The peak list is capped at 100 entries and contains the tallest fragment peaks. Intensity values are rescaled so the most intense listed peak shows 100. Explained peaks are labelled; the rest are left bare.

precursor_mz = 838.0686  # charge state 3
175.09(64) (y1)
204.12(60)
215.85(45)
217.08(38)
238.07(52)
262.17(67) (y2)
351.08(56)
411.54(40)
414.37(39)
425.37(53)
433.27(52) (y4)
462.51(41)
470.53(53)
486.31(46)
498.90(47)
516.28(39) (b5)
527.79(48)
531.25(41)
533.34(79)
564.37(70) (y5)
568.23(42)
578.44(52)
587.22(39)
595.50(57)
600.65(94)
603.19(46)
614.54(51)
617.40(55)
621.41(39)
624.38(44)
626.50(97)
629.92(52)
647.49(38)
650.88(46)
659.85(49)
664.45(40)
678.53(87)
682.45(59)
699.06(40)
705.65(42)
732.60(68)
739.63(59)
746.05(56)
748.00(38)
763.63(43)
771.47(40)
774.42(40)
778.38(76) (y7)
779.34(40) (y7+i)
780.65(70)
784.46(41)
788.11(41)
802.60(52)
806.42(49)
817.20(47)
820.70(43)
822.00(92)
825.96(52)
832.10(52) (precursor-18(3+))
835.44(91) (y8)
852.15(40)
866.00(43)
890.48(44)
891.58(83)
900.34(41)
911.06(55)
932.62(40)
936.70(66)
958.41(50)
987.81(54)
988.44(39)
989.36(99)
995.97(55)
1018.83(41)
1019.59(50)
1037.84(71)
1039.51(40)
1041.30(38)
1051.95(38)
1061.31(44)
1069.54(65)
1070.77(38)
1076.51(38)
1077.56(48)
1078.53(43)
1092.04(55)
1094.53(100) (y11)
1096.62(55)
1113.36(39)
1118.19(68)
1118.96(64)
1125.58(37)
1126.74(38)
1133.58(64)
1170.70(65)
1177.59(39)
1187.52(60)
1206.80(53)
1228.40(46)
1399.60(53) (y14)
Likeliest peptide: QTQGTITHFVSSMGTTGTIMGNSR (0.99)
Elemental formula: C103H170N32O37S2; Monoisotopic mass: 2511.1846 Da; Precursor error: -0.3 ppm; Observed mass: 2511.184 Da

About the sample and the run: Protease: trypsin. Tandem mass spectra were obtained on Orbitrap Fusion by means of HCD fragmentation. Fragment m/z values are accurate only to about 0.5.